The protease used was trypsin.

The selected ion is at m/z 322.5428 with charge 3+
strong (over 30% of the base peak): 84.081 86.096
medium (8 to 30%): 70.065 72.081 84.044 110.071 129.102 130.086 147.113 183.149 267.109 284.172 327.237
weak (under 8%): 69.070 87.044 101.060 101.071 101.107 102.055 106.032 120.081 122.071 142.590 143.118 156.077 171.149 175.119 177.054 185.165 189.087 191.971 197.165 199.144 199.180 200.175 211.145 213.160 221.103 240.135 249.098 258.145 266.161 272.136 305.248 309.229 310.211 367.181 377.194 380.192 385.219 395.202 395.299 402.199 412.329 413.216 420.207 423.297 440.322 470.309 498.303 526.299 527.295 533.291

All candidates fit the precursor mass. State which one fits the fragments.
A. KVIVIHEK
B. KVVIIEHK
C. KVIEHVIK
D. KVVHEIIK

B, peptide KVVIIEHK.

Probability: 99%
Assigned peaks: imm(V) = 72.081, imm(E-H2O) = 84.044, imm(K-NH3) = 84.081, imm(L/I) = 86.096, a1 = 101.107, imm(E) = 102.055, imm(H) = 110.071, y1-H2O = 129.102, y1-NH3 = 130.086, y2^2 = 142.590, y1 = 147.113, VV-CO internal = 171.149, VI-CO internal = 185.165, VV internal = 199.144, a2 = 200.175, b2-NH3 = 211.145, VI internal = 213.160, EH-H2O internal = 249.098, y2-H2O = 266.161, EH internal = 267.109, y2 = 284.172, b3-H2O = 309.229, b3-NH3 = 310.211, b3 = 327.237, IEH internal = 380.192, y3-H2O = 395.202, a4 = 412.329, y3 = 413.216, b4-NH3 = 423.297, b4 = 440.322, y4 = 526.299